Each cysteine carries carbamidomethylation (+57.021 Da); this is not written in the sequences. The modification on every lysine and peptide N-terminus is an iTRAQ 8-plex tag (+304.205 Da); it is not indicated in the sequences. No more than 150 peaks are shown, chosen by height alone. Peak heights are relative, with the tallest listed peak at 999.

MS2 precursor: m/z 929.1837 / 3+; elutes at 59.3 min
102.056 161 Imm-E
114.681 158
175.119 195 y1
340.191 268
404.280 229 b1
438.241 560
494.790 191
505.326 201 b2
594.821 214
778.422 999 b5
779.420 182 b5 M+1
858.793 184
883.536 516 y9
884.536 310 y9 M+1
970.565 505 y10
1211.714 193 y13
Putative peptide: VTASDPLEALGSEGALSPGGLASLLR (90%)
Mods: only the fixed ones
Chemical formula: C114[13C]7H205N32[15N]O41
Calculated mass: 2784.5176 Da
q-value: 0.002
Precursor neutral mass: 2784.529 Da

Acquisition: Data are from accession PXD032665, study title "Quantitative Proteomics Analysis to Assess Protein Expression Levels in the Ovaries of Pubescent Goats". Sample origin: Capra hircus. Protein cleavage by trypsin. The instrument in this experiment was Q Exactive HF.